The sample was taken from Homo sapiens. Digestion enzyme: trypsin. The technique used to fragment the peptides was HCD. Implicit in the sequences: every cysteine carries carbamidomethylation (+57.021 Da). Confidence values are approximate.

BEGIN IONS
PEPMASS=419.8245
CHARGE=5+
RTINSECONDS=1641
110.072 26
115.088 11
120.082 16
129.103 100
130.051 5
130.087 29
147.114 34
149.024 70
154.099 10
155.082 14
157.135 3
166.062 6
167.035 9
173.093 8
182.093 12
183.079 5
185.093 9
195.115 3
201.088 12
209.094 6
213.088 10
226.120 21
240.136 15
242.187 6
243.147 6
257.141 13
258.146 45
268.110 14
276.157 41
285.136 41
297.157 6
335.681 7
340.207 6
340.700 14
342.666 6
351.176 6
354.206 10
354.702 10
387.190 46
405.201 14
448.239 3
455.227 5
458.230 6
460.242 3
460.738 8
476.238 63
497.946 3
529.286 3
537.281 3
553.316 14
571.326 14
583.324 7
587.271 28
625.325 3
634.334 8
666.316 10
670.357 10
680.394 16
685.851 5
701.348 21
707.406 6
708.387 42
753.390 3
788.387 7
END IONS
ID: QALKFHPDKNKSPQAEEK
How sure: 0.90
Mods: none
Molecular formula: C92H147N27O29
Precursor mass error: +0.2 ppm
Explained intensity: 75%
Protein's organism: Homo sapiens
Neutral mass: 2094.086 Da
Assignments: 129.103 y1-H2O; 476.238 y4; 387.190 y3-H2O; 258.146 y2-H2O; 708.387 b6-NH3; 285.136 int. FH; 276.157 y2; 147.114 y1; 130.087 y1-NH3; 587.271 y5-NH3; 110.072 imm(H); 226.120 int. PQ; 701.348 y6; 120.082 imm(F); 571.326 b5-NH3; 405.201 y3; 257.141 int. FH-CO; 182.093 b2-H2O; 201.088 int. AE; 670.357 int. PDKNKS; 354.206 b6-H2O^2; 354.702 b6-NH3^2; 213.088 int. PD; 185.093 int. SP; 173.093 int. AE-CO; 460.738 b8-NH3^2; 788.387 y7; 583.324 int. PDKNK; 458.230 y4-H2O; 351.176 y6^2; 297.157 int. PQA; 707.406 b6-H2O; 342.666 y6-NH3^2; 242.187 int. LK; 243.147 int. KN; 685.851 y12^2; 455.227 int. PDKN; 183.079 b2-NH3; 460.242 b8-H2O^2; 497.946 b13^3